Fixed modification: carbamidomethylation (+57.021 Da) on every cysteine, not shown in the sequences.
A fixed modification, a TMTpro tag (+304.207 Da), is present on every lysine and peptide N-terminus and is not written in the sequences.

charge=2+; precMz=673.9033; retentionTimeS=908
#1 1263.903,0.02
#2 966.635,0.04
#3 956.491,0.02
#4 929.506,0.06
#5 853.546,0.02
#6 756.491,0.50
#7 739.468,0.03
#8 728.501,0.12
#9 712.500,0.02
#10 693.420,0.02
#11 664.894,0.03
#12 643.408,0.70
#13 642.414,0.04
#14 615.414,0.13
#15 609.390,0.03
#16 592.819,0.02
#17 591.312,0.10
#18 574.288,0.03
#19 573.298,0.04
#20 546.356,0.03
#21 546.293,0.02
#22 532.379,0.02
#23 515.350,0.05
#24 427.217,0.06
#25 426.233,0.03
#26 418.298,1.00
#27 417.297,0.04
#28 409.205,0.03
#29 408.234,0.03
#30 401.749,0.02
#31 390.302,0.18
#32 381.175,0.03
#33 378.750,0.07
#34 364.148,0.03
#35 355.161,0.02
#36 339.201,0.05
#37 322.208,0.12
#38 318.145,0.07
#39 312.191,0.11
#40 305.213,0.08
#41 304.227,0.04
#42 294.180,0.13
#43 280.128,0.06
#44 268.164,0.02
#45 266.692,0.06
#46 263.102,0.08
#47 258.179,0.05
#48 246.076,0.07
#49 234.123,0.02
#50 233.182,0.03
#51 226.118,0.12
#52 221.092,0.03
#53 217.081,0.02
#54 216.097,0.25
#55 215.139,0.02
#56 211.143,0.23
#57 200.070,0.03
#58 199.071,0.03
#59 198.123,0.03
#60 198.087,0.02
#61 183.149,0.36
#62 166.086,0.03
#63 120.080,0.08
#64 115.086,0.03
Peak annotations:
166.086,y1
280.128,y2
381.175,y3
591.312,y5
929.506,y8
418.298,b1
515.350,b2
643.408,b3
756.491,b4
853.546,b5
966.635,b6
263.102,y2-NH3
364.148,y3-NH3
573.298,y5-H2O
574.288,y5-NH3
739.468,b4-NH3
390.302,a1
615.414,a3
728.501,a4
664.894,parent-H2O++
183.149,internal LP-CO
198.087,internal TN-H2O
198.123,internal PQ-CO
211.143,internal LP
215.139,internal IT
216.097,internal TN
226.118,internal PQ
294.180,internal PIT-H2O
312.191,internal PIT
339.201,internal PQL
426.233,internal PITN
120.080,imm(F)
305.213,intact tag
Rank 1: LPQLPITNF
Confidence: confident, 99%
PTMs: only the fixed ones
Chemical formula: C58[13C]7H104N12[15N]2O16
Monoisotopic mass: 1345.7930 Da
Mass error: -0.7 ppm
Bonds covered: 8 of 8
Source protein: Filamin-A (FLNA, P21333)
Protein positions: 180-188
Taxon: Homo sapiens
Precursor neutral mass: 1345.792 Da
Order not fixed by the main ion series: none

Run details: Sampled organism(s): Homo sapiens. Sample details: run type: fraction series; material: spinal cord tissue; extract: high-pH reversed-phase peptide fraction; fraction: 23. Cleaved with trypsin. Instrument used: Orbitrap Astral. Fragmentation used: HCD.